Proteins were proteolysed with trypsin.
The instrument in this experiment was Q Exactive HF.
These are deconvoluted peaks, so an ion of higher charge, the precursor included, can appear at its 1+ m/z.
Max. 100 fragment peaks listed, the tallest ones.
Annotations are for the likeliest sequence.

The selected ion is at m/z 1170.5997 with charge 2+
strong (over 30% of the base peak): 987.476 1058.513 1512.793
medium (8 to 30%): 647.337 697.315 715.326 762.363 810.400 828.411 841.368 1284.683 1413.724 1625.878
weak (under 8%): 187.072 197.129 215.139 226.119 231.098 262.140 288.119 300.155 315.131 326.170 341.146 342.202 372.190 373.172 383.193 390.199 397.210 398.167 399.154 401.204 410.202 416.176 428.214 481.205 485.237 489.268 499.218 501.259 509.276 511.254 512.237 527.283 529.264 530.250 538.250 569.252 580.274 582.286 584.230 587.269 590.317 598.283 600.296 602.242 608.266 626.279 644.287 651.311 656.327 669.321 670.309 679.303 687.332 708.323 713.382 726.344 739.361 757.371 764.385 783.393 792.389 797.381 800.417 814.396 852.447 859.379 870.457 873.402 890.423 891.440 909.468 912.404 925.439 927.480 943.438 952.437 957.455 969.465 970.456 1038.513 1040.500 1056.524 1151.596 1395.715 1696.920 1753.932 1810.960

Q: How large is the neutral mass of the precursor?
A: From (m/z − 1.00728) × 2 we get 2339.185 Da.

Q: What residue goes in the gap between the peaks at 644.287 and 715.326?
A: It works out to 71.039, which fits alanine (A) (residue mass 71.037).

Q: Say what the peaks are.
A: 262.140 (y2), 390.199 (y3), 489.268 (y4), 590.317 (y5), 647.337 (y6), 762.363 (y7), 890.423 (y8), 987.476 (y9), 1058.513 (y10), 1284.683 (y12), 1413.724 (y13), 1512.793 (y14), 1625.878 (y15), 1696.920 (y16), 1753.932 (y17), 1810.960 (y18), 187.072 (b2), 300.155 (b3), 401.204 (b4), 530.250 (b5), 587.269 (b6), 644.287 (b7), 715.326 (b8), 828.411 (b9), 927.480 (b10), 1056.524 (b11), 372.190 (y3-H2O), 373.172 (y3-NH3), 873.402 (y8-NH3), 969.465 (y9-H2O), 970.456 (y9-NH3), 1040.500 (y10-H2O), 1395.715 (y13-H2O), 383.193 (b4-H2O), 512.237 (b5-H2O), 569.252 (b6-H2O), 626.279 (b7-H2O), 697.315 (b8-H2O), 810.400 (b9-H2O), 909.468 (b10-H2O), 1038.513 (b11-H2O), 1151.596 (b12-H2O), 687.332 (a8), 800.417 (a9), 197.129 (int LT-H2O), 215.139 (int LT), 226.119 (int PQ), 231.098 (int TE), 288.119 (int TEG), 315.131 (int EGGA), 341.146 (int PQD), 342.202 (int IVE), 398.167 (int PQDG), 499.218 (int PQDGT), 598.283 (int PQDGTV)

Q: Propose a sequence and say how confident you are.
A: DALTEGGAIVELIAPQDGTVQDK [firm]